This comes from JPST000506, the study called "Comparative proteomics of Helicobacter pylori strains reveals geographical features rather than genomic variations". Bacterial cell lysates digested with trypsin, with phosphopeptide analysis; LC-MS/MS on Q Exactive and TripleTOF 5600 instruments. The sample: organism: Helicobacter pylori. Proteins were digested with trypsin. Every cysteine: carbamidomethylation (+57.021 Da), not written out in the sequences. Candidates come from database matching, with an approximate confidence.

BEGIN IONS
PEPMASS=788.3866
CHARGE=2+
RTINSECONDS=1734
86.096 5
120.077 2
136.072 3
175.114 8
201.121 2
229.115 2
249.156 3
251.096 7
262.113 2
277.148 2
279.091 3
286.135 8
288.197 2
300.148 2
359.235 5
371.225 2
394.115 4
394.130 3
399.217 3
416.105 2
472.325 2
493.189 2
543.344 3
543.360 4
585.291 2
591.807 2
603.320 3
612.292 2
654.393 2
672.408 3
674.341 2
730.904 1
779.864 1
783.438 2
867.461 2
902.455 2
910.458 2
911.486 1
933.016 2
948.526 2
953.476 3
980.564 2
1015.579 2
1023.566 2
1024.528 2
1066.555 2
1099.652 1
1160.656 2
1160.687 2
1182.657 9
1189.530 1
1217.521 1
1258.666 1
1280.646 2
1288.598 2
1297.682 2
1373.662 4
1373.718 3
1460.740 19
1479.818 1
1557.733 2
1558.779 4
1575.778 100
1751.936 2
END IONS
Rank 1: DYDVLFEEAIALR, carrying a sodium ion in place of a proton (+21.982 Da) at an undetermined site
Probability correct: 90%
Other contenders: none close
Source protein: Alkyl hydroperoxide reductase C (ahpC, P21762); Residues: 112-124
Fragment annotation:
86.096 → immonium L/I
359.235 → y(3)
416.105 → b(3)
472.325 → y(4)
543.360 → y(5)
654.393 → y(6)-H2O
672.408 → y(6)
779.864 → precursor-NH3 2+
783.438 → y(7)-H2O
948.526 → y(8)
1160.656 → y(10)
1217.521 → b(10)
1280.646 → y(11)-NH3
1297.682 → y(11)
1460.740 → y(12)